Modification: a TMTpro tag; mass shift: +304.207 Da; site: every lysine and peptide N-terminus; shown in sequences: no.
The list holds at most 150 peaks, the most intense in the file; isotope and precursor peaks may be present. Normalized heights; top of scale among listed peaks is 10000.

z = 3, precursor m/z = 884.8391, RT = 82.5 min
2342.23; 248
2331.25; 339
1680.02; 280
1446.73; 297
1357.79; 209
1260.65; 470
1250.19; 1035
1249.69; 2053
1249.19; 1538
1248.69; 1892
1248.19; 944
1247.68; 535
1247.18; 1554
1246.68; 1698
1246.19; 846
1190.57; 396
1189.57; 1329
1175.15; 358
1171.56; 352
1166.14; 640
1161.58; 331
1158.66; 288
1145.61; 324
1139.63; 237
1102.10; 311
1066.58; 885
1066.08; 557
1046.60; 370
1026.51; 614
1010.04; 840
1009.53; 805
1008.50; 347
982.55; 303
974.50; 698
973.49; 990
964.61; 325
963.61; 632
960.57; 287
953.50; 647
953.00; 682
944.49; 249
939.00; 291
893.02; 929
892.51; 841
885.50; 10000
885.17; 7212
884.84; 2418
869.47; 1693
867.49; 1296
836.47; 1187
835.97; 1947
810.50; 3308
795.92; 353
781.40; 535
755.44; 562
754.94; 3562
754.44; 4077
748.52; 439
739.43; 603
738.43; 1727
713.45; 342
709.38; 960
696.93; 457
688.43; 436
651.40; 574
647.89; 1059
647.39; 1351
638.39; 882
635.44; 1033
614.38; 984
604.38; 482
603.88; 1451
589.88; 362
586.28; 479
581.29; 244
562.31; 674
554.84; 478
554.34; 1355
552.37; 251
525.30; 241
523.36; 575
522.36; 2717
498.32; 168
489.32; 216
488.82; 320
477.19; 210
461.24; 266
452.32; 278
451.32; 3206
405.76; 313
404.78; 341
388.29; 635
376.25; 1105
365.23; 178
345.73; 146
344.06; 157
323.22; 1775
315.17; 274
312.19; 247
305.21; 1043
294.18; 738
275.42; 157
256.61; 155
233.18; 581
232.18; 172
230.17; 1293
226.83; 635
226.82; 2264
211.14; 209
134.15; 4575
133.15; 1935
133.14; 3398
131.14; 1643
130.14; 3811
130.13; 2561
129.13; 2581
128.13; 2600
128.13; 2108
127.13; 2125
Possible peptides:
1) AKPAMVSVDYLMSEAK - 0.99
Modified residues: only the fixed ones
Monoisotopic mass: 2651.4848 Da
Mass error: +4.0 ppm
Matched intensity: 64%
Cleavages seen: 14 of 15
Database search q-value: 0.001
From protein: Porin (Bd0459, Q6MQK7)
Position in protein: 232-247
Protein's organism: Bdellovibrio bacteriovorus
Termini: one end was not made by the enzyme
Fragment matches:
prec 3+ 13C2: 885.50
prec 3+ 13C: 885.17
reporter: 134.15
b9 2+: 754.44
reporter: 130.14
b9 2+ 13C: 754.94
reporter: 133.14
y1: 451.32
y2: 522.36
reporter: 128.13
reporter: 129.13
reporter: 130.13
prec 3+: 884.84
reporter: 127.13
reporter: 128.13
b10 2+: 835.97
reporter: 133.15
y4: 738.43
y5: 869.47
reporter: 131.14
b6 2+: 603.88
b5 2+: 554.34
b7 2+: 647.39
b10 2+ 13C: 836.47
b1: 376.25
b7 2+ 13C: 647.89
whole tag: 305.21
b11 2+ 13C: 893.02
b14 2+ 13C: 1066.58
b7-H2O 2+: 638.39
b11 2+: 892.51
y4 13C: 739.43
y2 13C: 523.36
y3: 651.40
b9 2+ 13C2: 755.44
b14 2+: 1066.08
b6 2+ 13C: 604.38
b5 2+ 13C: 554.84
y8: 1260.65
b8 2+: 696.93
b2 2+: 404.78
y7: 1145.61
b4 2+: 488.82
y6: 982.55
y1 13C: 452.32
b4 2+ 13C: 489.32

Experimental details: Peptides were generated by digestion with trypsin. Instrument: Orbitrap Fusion Lumos.